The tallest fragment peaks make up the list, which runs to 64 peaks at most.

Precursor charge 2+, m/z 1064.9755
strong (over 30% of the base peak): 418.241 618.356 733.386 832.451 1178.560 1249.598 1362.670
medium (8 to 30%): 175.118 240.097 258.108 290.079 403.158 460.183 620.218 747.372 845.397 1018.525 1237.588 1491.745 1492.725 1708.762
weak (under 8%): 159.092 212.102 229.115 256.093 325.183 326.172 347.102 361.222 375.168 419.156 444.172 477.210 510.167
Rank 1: EQYGC[Carbamidomethyl]EIAC[Carbamidomethyl]WVDSIGSVR (confident)
Molecular formula: C90H137N25O31S2
Monoisotopic mass: 2127.9354 Da
Error: +0.5 ppm
Backbone bonds with an ion: 13 of 17
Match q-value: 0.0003
Observed mass: 2127.936 Da
Order not shown by the fragments: E1-Q2, G4-C5, S13-I14, S16-V17
Labelled peaks: 159.092 imm(W); 175.118 y1; 240.097 b2-H2O; 258.108 b2; 290.079 int(C[Carbamidomethyl]E); 347.102 int(GC[Carbamidomethyl]E); 361.222 y3; 403.158 b3-H2O; 418.241 y4; 460.183 b4-H2O; 510.167 int(YGC[Carbamidomethyl]E); 618.356 y6; 620.218 b5-H2O; 733.386 y7; 832.451 y8; 1018.525 y9; 1178.560 y10; 1249.598 y11; 1362.670 y12; 1491.745 y13; 1708.762 y15

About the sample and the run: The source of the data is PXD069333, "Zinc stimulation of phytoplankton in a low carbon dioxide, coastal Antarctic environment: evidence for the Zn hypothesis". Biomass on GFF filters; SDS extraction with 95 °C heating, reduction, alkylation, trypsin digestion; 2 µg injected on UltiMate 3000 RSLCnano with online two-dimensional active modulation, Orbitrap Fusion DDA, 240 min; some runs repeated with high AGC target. For digestion, trypsin was used. Note that the instrument was Orbitrap Fusion.